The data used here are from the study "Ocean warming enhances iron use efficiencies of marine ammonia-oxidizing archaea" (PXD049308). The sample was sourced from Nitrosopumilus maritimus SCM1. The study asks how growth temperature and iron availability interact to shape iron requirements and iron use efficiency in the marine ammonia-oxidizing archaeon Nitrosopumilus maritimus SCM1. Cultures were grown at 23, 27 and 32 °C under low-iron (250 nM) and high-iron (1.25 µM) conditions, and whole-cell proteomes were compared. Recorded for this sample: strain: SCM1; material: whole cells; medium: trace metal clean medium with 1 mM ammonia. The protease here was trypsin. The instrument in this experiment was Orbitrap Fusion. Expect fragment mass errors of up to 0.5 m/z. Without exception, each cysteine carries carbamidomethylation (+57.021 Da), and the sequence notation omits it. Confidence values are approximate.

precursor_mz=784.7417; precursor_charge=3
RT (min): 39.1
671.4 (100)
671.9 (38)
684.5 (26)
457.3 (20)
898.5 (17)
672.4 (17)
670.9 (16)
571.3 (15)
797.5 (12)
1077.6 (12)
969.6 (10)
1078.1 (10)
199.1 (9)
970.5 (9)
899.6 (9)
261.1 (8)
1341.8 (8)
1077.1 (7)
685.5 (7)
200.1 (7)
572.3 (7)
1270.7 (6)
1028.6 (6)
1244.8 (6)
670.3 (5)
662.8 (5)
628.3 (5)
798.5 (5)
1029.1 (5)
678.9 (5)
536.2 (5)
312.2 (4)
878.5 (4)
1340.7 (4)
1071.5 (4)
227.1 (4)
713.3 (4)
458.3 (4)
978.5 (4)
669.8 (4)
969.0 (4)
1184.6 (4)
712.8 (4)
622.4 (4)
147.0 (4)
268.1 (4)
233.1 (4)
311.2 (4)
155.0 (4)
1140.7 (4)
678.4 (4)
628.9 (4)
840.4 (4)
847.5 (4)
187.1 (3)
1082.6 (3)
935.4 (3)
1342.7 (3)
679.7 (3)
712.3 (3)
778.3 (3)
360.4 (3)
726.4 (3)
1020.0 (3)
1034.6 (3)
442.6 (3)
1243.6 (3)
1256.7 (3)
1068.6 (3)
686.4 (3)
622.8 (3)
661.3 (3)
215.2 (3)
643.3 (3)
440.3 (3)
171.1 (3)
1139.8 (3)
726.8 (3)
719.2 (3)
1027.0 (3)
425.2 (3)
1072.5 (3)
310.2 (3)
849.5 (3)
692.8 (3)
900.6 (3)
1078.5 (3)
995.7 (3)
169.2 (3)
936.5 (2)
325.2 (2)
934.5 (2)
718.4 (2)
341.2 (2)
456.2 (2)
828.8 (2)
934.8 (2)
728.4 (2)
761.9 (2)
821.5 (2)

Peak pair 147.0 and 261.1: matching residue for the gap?
The separation is 114.1, consistent with asparagine (N) at residue mass 114.0.

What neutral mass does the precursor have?
2351.203 Da, from (m/z − 1.00728) × 3.

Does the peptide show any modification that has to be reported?
No.

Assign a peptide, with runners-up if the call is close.
AGAPTSLTMHDMGLATIINPVNK
Probability correct: 99%

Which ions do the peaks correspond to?
y1 (147.0) | y2 (261.1) | y4 (457.3) | y5 (571.3) | y6 (684.5) | y7 (797.5) | y8 (898.5) | y9 (969.6) | y11 (1139.8) | y14²⁺ (761.9) | y17²⁺ (934.5) | y19²⁺ (1028.6) | y20²⁺ (1077.1) | b16²⁺ (778.3) | a8 (671.4) | y4+i (458.3) | y5+i (572.3) | y6+i (685.5) | y7+i (798.5) | y8+i (899.6)

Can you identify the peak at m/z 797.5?
The signal at m/z 797.5 corresponds to y7, namely the last 7 residues (IINPVNK), charge 1+.

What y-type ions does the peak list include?
y1, y2, y4, y5, y6, y7, y8, y9, y11, y14, y17, y19 and y20.

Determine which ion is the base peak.
The peak at m/z 671.4 is assigned to a8, which represents the first 8 residues (AGAPTSLT), charge 1+, minus CO.

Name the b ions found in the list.
b16.